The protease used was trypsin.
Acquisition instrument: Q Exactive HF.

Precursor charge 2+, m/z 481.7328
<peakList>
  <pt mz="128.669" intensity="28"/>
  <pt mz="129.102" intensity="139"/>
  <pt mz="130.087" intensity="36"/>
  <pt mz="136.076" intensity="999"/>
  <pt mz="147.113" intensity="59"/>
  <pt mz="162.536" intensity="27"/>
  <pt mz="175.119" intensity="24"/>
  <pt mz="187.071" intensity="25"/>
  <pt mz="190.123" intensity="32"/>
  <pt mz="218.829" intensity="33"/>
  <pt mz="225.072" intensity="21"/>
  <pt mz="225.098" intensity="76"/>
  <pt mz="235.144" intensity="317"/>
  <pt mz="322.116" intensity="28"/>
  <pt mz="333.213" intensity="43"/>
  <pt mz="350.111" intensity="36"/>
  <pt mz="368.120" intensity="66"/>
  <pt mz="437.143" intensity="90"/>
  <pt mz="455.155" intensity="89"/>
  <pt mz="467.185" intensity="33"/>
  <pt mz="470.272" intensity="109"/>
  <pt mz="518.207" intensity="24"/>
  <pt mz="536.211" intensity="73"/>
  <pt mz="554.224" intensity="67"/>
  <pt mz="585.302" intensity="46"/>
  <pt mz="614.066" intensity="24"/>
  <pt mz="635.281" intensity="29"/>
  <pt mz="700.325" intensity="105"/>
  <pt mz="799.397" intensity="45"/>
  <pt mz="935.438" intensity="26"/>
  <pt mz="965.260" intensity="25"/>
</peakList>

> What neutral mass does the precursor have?
The expression (m/z − 1.00728) × 2 evaluates to 961.451 Da.

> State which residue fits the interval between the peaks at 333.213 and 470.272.
The spacing of 137.059 matches histidine (H), whose residue mass is 137.059.

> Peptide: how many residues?
8 residues.

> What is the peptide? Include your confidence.
YVDDHSVK (99%)

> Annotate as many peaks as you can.
y1+ at 147.113 | y3+ at 333.213 | y4+ at 470.272 | y5+ at 585.302 | y6+ at 700.325 | y7+ at 799.397 | y1-H2O+ at 129.102 | y1-NH3+ at 130.087 | a2+ at 235.144 | internal-HS at 225.098 | internal-DDH at 368.120 | internal-DDHS at 455.155 | internal-VDDH at 467.185 | immonium Y at 136.076

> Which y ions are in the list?
y1, y3, y4, y5, y6 and y7.

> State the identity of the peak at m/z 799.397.
At m/z 799.397: y7+, corresponding to the last 7 residues (VDDHSVK), charge 1+.

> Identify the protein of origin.
Cell surface glycoprotein 1 (ALT_5444, A0AAN4TBB7, Aspergillus lentulus), residues 603 to 610; it is shared, with other genes numbering 4.